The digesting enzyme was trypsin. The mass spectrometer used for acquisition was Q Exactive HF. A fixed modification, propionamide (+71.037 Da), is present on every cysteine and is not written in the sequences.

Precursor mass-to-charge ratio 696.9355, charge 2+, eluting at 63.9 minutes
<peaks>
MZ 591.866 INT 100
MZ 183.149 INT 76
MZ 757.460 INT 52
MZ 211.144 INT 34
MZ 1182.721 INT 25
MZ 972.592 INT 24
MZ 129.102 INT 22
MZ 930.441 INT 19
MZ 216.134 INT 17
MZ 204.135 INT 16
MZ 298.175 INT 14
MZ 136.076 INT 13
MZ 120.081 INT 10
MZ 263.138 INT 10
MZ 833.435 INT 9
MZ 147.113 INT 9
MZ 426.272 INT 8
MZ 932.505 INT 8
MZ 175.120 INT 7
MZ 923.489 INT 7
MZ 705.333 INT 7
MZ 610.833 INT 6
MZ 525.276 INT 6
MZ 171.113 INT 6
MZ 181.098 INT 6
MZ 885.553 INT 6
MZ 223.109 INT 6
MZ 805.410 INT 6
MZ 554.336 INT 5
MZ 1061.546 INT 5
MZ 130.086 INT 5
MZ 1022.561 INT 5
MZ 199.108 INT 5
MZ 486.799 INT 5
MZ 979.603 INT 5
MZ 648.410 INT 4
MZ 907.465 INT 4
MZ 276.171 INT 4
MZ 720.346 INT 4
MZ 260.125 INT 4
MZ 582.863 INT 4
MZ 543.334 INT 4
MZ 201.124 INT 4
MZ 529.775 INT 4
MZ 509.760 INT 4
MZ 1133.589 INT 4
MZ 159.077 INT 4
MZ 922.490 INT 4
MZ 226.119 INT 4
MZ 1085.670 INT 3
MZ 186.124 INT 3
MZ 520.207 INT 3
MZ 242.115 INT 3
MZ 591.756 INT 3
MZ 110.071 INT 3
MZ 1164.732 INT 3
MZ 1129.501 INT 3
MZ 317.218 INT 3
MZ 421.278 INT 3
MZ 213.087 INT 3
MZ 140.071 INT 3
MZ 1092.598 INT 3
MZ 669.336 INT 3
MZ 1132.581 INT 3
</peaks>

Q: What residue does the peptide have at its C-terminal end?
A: Residue: lysine (K).

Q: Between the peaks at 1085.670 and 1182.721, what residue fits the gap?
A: For a gap of 97.051, the match is proline (P), with residue mass 97.053.

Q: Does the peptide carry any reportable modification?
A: No, none.

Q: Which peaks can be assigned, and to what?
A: 120.081 is immonium F; 129.102 is y1-18; 130.086 is y1-17; 147.113 is y1; 171.113 is internal IG; 183.149 is a2; 186.124 is y2-18; 201.124 is internal IS; 204.135 is y2; 211.144 is b2; 216.134 is internal SK; 298.175 is internal PIS; 317.218 is y3; 421.278 is b4; 426.272 is internal PISK; 486.799 is y9(2+); 543.334 is y10(2+); 554.336 is internal PPVFI; 582.863 is y11-18(2+); 591.866 is y11(2+); 648.410 is y12(2+); 757.460 is y7; 885.553 is y8; 972.592 is y9; 1085.670 is y10; 1164.732 is y11-18; 1182.721 is y11

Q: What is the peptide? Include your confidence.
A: PIPISKPPVFIGK - 0.99

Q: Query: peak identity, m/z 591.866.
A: m/z 591.866 is labelled y11(2+), which refers to the last 11 residues (PISKPPVFIGK), charge 2+.

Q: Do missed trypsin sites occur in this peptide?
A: None present.

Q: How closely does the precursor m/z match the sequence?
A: Error +1.7 ppm vs. calculated m/z 696.9343.